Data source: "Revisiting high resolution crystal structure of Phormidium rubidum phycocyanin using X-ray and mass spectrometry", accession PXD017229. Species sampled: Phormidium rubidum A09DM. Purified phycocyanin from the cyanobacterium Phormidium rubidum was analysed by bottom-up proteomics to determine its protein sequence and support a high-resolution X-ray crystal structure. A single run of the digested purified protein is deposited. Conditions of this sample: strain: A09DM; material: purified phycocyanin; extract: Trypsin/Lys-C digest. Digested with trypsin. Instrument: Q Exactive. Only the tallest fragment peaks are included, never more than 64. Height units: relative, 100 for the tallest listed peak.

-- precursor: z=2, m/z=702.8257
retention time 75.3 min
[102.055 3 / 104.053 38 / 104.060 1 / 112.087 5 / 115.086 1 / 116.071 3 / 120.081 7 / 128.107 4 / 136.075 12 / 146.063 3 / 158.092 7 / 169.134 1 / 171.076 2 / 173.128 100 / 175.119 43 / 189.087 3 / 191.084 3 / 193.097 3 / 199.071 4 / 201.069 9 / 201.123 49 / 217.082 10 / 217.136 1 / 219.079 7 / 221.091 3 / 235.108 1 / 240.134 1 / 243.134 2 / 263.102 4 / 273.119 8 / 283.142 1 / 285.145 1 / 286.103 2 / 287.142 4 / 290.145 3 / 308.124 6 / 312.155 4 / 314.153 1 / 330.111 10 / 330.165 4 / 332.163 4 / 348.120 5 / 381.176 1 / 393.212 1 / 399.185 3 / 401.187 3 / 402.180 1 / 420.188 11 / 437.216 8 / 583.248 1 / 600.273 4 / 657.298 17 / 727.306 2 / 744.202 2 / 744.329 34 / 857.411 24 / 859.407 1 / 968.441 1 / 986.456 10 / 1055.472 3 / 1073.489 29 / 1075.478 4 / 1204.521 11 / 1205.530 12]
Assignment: SLMSEIGSYFDR
How sure: 0.95
Other candidates: none
Mods: none | Formula: C61H93N15O21S | Bond coverage: 9 of 11 | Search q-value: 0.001 | Protein match: Phycocyanin, beta subunit (Osc7112_2009, K9VE97) | Position in protein: 155-166 | Measured neutral mass: 1403.637 Da | Termini: one end was not made by the enzyme | Residues whose order the peaks leave open: S1-L2, G7-S8
Assignments:
[102.055 3 [E immonium] / 104.053 38 [M immonium] / 104.060 1 [n/a] / 112.087 5 [R-NH3 immonium] / 115.086 1 [n/a] / 116.071 3 [n/a] / 120.081 7 [F immonium] / 128.107 4 [n/a] / 136.075 12 [Y immonium] / 146.063 3 [n/a] / 158.092 7 [y1-NH3] / 169.134 1 [n/a] / 171.076 2 [n/a] / 173.128 100 [a2] / 175.119 43 [y1] / 189.087 3 [internal-SE-CO] / 191.084 3 [internal-MS-CO] / 193.097 3 [n/a] / 199.071 4 [internal-SE-H2O] / 201.069 9 [internal-MS-H2O] / 201.123 49 [b2] / 217.082 10 [internal-SE] / 217.136 1 [n/a] / 219.079 7 [internal-MS] / 221.091 3 [n/a] / 235.108 1 [internal-FD-CO] / 240.134 1 [n/a] / 243.134 2 [internal-EI] / 263.102 4 [internal-FD] / 273.119 8 [y2-NH3] / 283.142 1 [n/a] / 285.145 1 [n/a] / 286.103 2 [n/a] / 287.142 4 [n/a] / 290.145 3 [y2] / 308.124 6 [internal-GSY] / 312.155 4 [internal-SEI-H2O] / 314.153 1 [b3-H2O] / 330.111 10 [internal-MSE-H2O] / 330.165 4 [internal-SEI] / 332.163 4 [b3] / 348.120 5 [internal-MSE] / 381.176 1 [n/a] / 393.212 1 [n/a] / 399.185 3 [n/a] / 401.187 3 [b4-H2O] / 402.180 1 [n/a] / 420.188 11 [y3-NH3] / 437.216 8 [y3] / 583.248 1 [y4-NH3] / 600.273 4 [y4] / 657.298 17 [n/a] / 727.306 2 [y6-NH3] / 744.202 2 [n/a] / 744.329 34 [y6] / 857.411 24 [y7] / 859.407 1 [n/a] / 968.441 1 [b9] / 986.456 10 [y8] / 1055.472 3 [y9-H2O] / 1073.489 29 [y9] / 1075.478 4 [n/a] / 1204.521 11 [y10] / 1205.530 12 [y10 13C]]